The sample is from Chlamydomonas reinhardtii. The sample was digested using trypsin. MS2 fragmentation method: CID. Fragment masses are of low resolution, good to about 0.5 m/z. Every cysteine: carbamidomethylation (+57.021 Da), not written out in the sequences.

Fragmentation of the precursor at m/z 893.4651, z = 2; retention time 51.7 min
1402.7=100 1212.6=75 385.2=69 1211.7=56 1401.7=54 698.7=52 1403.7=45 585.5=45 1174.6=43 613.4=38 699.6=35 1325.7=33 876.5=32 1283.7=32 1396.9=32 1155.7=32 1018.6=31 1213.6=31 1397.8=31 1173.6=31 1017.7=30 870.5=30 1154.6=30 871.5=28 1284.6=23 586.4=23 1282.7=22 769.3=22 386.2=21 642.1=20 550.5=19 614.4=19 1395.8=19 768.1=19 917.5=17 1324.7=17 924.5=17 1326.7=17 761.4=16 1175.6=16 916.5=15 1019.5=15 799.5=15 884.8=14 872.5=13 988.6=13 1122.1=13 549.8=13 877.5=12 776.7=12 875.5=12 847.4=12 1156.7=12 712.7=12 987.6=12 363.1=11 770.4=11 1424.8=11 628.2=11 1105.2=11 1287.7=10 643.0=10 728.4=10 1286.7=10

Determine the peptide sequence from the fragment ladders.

A neutral mass of 1784.916 Da follows from the precursor at m/z 893.4651 with charge 2+.

For the y series, read from the C-terminus and start from water plus a proton (19.018):
y ion 385.2: +366.2 = a gap, left open
y ion 613.4: +228.2 = a gap that could be D + L/I, or E + V, or M + P, or N + N
y ion 728.4: +115.0 = D
y ion 799.5: +71.1 = A
y ion 870.5: +71.0 = A
y ion 1017.7: +147.2 = F
y ion 1154.6: +136.9 = H
y ion 1211.7: +57.1 = G
y ion 1324.7: +113.0 = L/I
Subtract the last y ion from the whole peptide (MH+): 461.2 = a gap, left open

The b-ion series, read from the N-terminus, with a start of 1.007 (one proton):
b ion 363.1: +362.1 = a gap, left open
b ion 769.3: +406.2 = a gap, left open
b ion 916.5: +147.2 = F
b ion 987.6: +71.1 = A
b ion 1173.6: +186.0 = a gap that could be W, or A + D, or E + G, or S + V
b ion 1286.7: +113.1 = L/I
b ion 1401.7: +115.0 = D
Spacing between the final b ion and MH+ minus water: 366.2 = a gap, left open

From b 363.1, y 1324.7 and the neutral mass: 99.1 = V

The steps fix {362.1}VLGHFAADLD{366.2}, where a mass stands for residues that they leave open. I and L are not distinguished.

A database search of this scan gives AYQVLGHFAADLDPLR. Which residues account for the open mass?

AYQ accounts for the 362.1 gap (calc. 362.159).
PLR accounts for the 366.2 gap (calc. 366.238).
The peptide's calculated mass is 1784.921 Da.

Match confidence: near certain, 99%
Peak identities: [(385.2, "y3"), (613.4, "y5"), (728.4, "y6"), (799.5, "y7"), (870.5, "y8"), (1017.7, "y9"), (1154.6, "y10"), (1211.7, "y11"), (1324.7, "y12"), (712.7, "y13++"), (776.7, "y14++"), (363.1, "b3"), (769.3, "b7"), (916.5, "b8"), (987.6, "b9"), (1173.6, "b11"), (1286.7, "b12"), (1401.7, "b13"), (884.8, "precursor-H2O++"), (386.2, "y3 isotope"), (770.4, "b7 isotope")]